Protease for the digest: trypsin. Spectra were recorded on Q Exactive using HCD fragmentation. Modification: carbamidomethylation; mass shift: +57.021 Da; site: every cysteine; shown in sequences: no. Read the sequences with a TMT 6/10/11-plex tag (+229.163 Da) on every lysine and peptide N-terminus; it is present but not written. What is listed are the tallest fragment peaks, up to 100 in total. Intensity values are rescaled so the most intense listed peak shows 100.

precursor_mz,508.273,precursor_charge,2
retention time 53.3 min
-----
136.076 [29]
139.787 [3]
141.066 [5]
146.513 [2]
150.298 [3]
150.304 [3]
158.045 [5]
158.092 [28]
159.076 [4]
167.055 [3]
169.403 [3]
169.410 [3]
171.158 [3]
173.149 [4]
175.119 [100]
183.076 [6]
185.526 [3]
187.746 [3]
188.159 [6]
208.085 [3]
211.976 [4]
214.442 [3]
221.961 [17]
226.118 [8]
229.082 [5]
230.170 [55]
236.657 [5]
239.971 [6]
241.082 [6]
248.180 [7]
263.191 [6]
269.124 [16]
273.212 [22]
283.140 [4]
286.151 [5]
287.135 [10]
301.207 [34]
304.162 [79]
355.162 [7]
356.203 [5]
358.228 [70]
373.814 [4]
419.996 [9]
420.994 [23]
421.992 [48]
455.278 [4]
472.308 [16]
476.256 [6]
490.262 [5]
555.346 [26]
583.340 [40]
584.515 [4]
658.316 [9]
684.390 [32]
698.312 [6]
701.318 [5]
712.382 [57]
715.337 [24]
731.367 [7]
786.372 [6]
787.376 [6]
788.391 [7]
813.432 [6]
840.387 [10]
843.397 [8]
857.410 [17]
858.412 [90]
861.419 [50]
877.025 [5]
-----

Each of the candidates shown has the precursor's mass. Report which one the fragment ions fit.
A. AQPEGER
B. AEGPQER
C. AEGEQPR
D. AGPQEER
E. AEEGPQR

D.

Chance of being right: 0.98
Assignments: 175.119 -> y(1); 304.162 -> y(2); 658.316 -> y(5); 715.337 -> y(6); 301.207 -> b(1); 358.228 -> b(2); 455.278 -> b(3); 583.340 -> b(4); 712.382 -> b(5); 158.092 -> y(1)-NH3; 286.151 -> y(2)-H2O; 287.135 -> y(2)-NH3; 698.312 -> y(6)-NH3; 273.212 -> a(1); 555.346 -> a(4); 684.390 -> a(5); 226.118 -> int. PQ; 283.140 -> int. GPQ; 355.162 -> int. PQE; 230.170 -> cleaved tag